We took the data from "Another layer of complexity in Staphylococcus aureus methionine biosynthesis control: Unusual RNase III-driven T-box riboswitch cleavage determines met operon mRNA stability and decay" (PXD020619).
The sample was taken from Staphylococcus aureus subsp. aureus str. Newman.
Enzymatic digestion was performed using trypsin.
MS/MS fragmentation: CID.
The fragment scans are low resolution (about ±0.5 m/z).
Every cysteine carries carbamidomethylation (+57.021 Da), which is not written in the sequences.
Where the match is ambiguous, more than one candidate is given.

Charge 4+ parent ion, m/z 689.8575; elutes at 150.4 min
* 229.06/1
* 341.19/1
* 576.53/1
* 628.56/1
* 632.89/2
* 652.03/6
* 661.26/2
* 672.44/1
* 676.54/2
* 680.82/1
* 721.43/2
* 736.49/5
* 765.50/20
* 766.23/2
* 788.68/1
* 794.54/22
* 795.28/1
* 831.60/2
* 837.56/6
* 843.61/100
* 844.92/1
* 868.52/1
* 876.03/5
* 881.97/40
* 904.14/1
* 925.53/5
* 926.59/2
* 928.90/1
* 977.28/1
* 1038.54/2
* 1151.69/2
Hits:
1. IDFSSILETFK[Label:13C(6)15N(2)]DSLSQEQEVTR[Label:13C(6)15N(4)]R[Label:13C(6)15N(4)] - very high, 99%
PTMs: a heavy SILAC label on K11, a heavy SILAC label on R22 and a heavy SILAC label on R23
Formula: C100[13C]18H190N22[15N]10O42
Matched intensity: 71%
Bond coverage: 5 of 22
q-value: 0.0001
Source protein: Bacterial non-heme ferritin (ftnA, Q99SZ3)
Protein positions: 78-100
Species: Staphylococcus aureus
Ion assignments: 876.03 is y14++ | 736.49 is y18+++ | 765.50 is y19+++ | 843.61 is y21+++ | 881.97 is y22+++ | 1038.54 is y17-H2O++